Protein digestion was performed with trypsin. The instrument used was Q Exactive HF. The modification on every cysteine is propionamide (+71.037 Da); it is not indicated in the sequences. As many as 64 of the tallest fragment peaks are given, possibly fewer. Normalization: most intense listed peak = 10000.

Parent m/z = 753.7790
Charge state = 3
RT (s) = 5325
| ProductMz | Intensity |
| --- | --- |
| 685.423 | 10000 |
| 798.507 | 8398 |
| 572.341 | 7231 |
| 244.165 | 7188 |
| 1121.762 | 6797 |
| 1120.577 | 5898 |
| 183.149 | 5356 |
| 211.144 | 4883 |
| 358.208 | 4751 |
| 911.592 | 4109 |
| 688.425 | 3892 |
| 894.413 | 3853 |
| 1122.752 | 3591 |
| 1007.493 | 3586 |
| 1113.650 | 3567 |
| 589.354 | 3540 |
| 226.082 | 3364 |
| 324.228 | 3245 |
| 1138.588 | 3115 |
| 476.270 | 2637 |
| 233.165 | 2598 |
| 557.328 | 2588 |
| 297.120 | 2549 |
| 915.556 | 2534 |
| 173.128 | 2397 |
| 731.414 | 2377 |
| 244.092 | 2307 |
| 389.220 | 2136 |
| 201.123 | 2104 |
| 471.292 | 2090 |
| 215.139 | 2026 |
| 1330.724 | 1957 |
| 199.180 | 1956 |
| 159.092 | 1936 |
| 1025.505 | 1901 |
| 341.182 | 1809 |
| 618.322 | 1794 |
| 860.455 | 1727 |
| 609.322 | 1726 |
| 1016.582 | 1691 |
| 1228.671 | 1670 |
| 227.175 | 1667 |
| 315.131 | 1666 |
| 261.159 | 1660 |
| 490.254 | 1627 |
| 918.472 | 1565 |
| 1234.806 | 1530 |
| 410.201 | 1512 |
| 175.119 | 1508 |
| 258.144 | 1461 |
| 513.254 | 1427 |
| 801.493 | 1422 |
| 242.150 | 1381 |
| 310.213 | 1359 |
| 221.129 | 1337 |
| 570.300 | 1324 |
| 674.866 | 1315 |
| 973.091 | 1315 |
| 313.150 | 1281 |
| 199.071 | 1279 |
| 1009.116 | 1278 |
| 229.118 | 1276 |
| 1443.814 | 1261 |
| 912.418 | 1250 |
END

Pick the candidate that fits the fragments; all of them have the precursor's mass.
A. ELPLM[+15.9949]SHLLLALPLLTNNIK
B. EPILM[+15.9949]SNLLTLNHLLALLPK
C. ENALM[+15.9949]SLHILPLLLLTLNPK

It is C, ENALM[+15.9949]SLHILPLLLLTLNPK.

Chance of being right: 99%
Explained peaks: 173.128 -> int. SL-CO; 183.149 -> int. LP-CO; 199.180 -> int. IL-CO; 201.123 -> int. SL; 211.144 -> int. LP; 215.139 -> int. LT; 226.082 -> b2-H2O; 227.175 -> int. IL; 244.092 -> b2; 244.165 -> y2; 297.120 -> b3-H2O; 315.131 -> b3; 324.228 -> int. ILP; 341.182 -> y3-NH3; 358.208 -> y3; 410.201 -> b4-H2O; 471.292 -> y4; 513.254 -> b9^2; 572.341 -> y5; 609.322 -> b11-H2O^2; 618.322 -> b11^2; 674.866 -> b12^2; 685.423 -> y6; 731.414 -> b13^2; 798.507 -> y7; 894.413 -> b8-H2O; 911.592 -> y8; 912.418 -> b8; 973.091 -> y17^2; 1007.493 -> b9-H2O; 1025.505 -> b9; 1120.577 -> b10-H2O; 1138.588 -> b10; 1234.806 -> y11; 1330.724 -> b12-H2O; 1443.814 -> b13-H2O